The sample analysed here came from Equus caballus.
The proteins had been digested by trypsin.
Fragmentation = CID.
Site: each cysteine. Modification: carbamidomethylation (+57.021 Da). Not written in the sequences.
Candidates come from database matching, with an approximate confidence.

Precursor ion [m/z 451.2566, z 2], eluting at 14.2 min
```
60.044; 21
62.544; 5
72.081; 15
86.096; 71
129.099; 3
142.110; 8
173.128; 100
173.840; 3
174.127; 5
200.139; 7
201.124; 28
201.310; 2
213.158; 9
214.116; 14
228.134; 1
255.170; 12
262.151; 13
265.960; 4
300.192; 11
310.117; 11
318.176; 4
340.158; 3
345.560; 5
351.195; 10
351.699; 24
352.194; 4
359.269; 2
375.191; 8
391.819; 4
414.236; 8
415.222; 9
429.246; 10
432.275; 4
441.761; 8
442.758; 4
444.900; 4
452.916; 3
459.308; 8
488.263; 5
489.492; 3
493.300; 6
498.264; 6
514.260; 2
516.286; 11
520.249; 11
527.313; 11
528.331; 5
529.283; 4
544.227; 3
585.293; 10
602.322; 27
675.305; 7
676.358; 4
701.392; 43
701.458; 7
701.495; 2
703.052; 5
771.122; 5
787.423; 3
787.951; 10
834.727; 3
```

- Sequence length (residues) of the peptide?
  9 residues.

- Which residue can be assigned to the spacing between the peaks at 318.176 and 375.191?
  The spacing comes out at 57.015. That corresponds to glycine (G), residue mass 57.021.

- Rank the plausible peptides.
  SLVNLGGNK
Probability: 95%

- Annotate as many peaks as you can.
  y3: 318.18
y4: 375.19
y6: 602.32
y7: 701.39
y7^2: 351.20
b2: 201.12
b3: 300.19
b4: 414.24
b5: 527.31
y6-NH3: 585.29
a1: 60.04
a2: 173.13
internal NL-CO: 200.14
internal LV: 213.16
internal VN: 214.12
internal NL: 228.13
imm. V: 72.08
imm. L/I: 86.10